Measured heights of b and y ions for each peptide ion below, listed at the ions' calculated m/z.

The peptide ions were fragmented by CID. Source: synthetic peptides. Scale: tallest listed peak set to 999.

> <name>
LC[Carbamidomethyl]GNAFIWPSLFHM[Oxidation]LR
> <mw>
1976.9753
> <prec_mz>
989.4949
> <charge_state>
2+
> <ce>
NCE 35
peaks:
> (1803.8710 20) [b15]
> (1704.8679 10) [y14]
> (1690.7869 20) [b14]
> (1543.7515 20) [b13]
> (1533.8035 30) [y12]
> (1462.7664 130) [y11]
> (1406.6925 40) [b12]
> (1315.6980 290) [y10]
> (1259.6241 40) [b11]
> (1202.6139 899) [y9]
> (1146.5400 30) [b10]
> (1059.5081 20) [b9]
> (1016.5346 999) [y8]
> (962.4553 190) [b8]
> (932.9529 150) [y15(2+)]
> (919.4818 70) [y7]
> (902.4391 60) [b15(2+)]
> (852.9376 170) [y14(2+)]
> (845.8971 220) [b14(2+)]
> (832.4498 110) [y6]
> (824.4269 60) [y13(2+)]
> (776.3760 100) [b7]
> (772.3794 30) [b13(2+)]
> (767.4054 70) [y12(2+)]
> (731.8868 110) [y11(2+)]
> (719.3657 240) [y5]
> (663.2919 60) [b6]
> (658.3526 20) [y10(2+)]
> (572.2973 50) [y4]
> (516.2235 40) [b5]
> (508.7709 10) [y8(2+)]
> (445.1864 30) [b4]
> (435.2384 10) [y3]
$$$$

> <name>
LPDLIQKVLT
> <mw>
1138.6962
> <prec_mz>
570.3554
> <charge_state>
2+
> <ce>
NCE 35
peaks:
> (1026.6194 21) [y9]
> (1020.6452 215) [b9]
> (929.5666 75) [y8]
> (907.5612 569) [b8]
> (814.5397 43) [y7]
> (808.4927 118) [b7]
> (701.4556 161) [y6]
> (680.3978 226) [b6]
> (588.3715 172) [y5]
> (552.3392 580) [b5]
> (513.8134 398) [y9(2+)]
> (510.8262 999) [b9(2+)]
> (465.2870 43) [y8(2+)]
> (460.3130 86) [y4]
> (454.2842 655) [b8(2+)]
> (439.2551 473) [b4]
> (404.7500 21) [b7(2+)]
> (351.2314 11) [y6(2+)]
> (326.1711 204) [b3]
> (233.1496 183) [y2]
> (211.1441 21) [b2]
$$$$

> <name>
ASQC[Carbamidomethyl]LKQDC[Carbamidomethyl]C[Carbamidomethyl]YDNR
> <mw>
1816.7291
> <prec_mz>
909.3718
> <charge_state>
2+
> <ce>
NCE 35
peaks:
> (1643.6246 50) [b13]
> (1531.6086 100) [y11]
> (1529.5818 649) [b12]
> (1414.5548 60) [b11]
> (1371.5780 210) [y10]
> (1258.4939 619) [y9]
> (1251.4915 50) [b10]
> (1130.3989 999) [y8]
> (1091.4608 60) [b9]
> (1002.3404 709) [y7]
> (931.4302 529) [b8]
> (887.3135 889) [y6]
> (873.8533 180) [y13(2+)]
> (830.3372 170) [y12(2+)]
> (822.3160 110) [b13(2+)]
> (816.4033 250) [b7]
> (766.3080 290) [y11(2+)]
> (727.2828 200) [y5]
> (688.3447 80) [b6]
> (686.2927 50) [y10(2+)]
> (629.7506 50) [y9(2+)]
> (567.2521 80) [y4]
> (560.2497 200) [b5]
> (501.6738 30) [y7(2+)]
> (447.1656 80) [b4]
> (404.1888 80) [y3]
> (289.1619 390) [y2]
$$$$

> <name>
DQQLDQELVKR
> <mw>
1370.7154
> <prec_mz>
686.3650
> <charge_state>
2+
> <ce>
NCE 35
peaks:
> (1128.6372 230) [y9]
> (1069.5160 81) [b9]
> (1000.5786 621) [y8]
> (970.4476 67) [b8]
> (887.4945 864) [y7]
> (857.3635 67) [b7]
> (772.4676 999) [y6]
> (728.3210 27) [b6]
> (644.4090 189) [y5]
> (628.8515 324) [y10(2+)]
> (600.2624 135) [b5]
> (564.8222 135) [y9(2+)]
> (515.3664 230) [y4]
> (500.7929 54) [y8(2+)]
> (485.2354 122) [b4]
> (444.2509 27) [y7(2+)]
> (402.2823 175) [y3]
> (386.7374 40) [y6(2+)]
> (372.1514 216) [b3]
> (303.2139 149) [y2]
> (244.0928 95) [b2]
$$$$

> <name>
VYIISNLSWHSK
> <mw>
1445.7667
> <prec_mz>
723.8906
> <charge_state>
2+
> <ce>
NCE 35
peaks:
> (1300.6685 70) [b11]
> (1213.6365 170) [b10]
> (1184.6422 270) [y10]
> (1076.5775 30) [b9]
> (1071.5582 669) [y9]
> (958.4741 999) [y8]
> (890.4982 40) [b8]
> (871.4421 390) [y7]
> (803.4662 100) [b7]
> (757.3992 160) [y6]
> (690.3821 60) [b6]
> (674.3564 170) [y11(2+)]
> (644.3151 440) [y5]
> (592.8248 589) [y10(2+)]
> (576.3392 50) [b5]
> (557.2831 190) [y4]
> (536.2827 120) [y9(2+)]
> (489.3072 70) [b4]
> (479.7407 40) [y8(2+)]
> (436.2247 10) [y7(2+)]
> (376.2231 310) [b3]
> (371.2037 100) [y3]
> (263.1390 320) [b2]
> (234.1448 60) [y2]
$$$$

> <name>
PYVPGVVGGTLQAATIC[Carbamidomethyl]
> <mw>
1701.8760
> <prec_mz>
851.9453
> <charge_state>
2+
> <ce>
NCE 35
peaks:
> (1524.8420 256) [b16]
> (1411.7579 256) [b15]
> (1343.6987 999) [y14]
> (1310.7103 279) [b14]
> (1239.6732 139) [b13]
> (1189.6245 46) [y12]
> (1168.6361 139) [b12]
> (1090.5562 465) [y11]
> (1040.5775 163) [b11]
> (991.4877 581) [y10]
> (934.4662 93) [y9]
> (927.4935 139) [b10]
> (877.4448 46) [y8]
> (826.4457 116) [b9]
> (776.3971 232) [y7]
> (769.4243 163) [b8]
> (712.4028 604) [b7]
> (663.3130 186) [y6]
> (613.3344 418) [b6]
> (535.2545 70) [y5]
> (464.2173 46) [y4]
> (393.1802 116) [y3]
> (360.1918 488) [b3]
> (292.1326 70) [y2]
> (261.1234 93) [b2]
$$$$

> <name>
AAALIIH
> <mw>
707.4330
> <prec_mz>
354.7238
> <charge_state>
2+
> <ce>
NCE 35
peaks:
> (637.4032 30) [y6]
> (566.3661 999) [y5]
> (553.3708 10) [b6]
> (495.3289 270) [y4]
> (440.2867 70) [b5]
> (382.2449 310) [y3]
> (327.2027 170) [b4]
> (319.2052 30) [y6(2+)]
> (283.6867 120) [y5(2+)]
> (269.1608 80) [y2]
> (214.1186 140) [b3]
> (156.0768 20) [y1]
> (143.0815 320) [b2]
$$$$

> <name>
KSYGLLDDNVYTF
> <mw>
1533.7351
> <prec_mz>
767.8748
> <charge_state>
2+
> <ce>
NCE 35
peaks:
> (1369.6635 30) [b12]
> (1319.6154 30) [y11]
> (1268.6157 809) [b11]
> (1156.5521 50) [y10]
> (1105.5524 649) [b10]
> (1099.5306 20) [y9]
> (1006.4840 60) [b9]
> (986.4465 130) [y8]
> (892.4411 100) [b8]
> (873.3625 90) [y7]
> (777.4141 60) [b7]
> (758.3356 30) [y6]
> (685.3353 999) [b12(2+)]
> (662.3872 539) [b6]
> (643.3086 50) [y5]
> (634.8115 90) [b11(2+)]
> (553.2798 50) [b10(2+)]
> (549.3031 210) [b5]
> (529.2657 20) [y4]
> (503.7456 20) [b9(2+)]
> (436.2191 10) [b4]
> (430.1973 150) [y3]
> (389.2107 20) [b7(2+)]
> (379.1976 30) [b3]
> (267.1339 260) [y2]
$$$$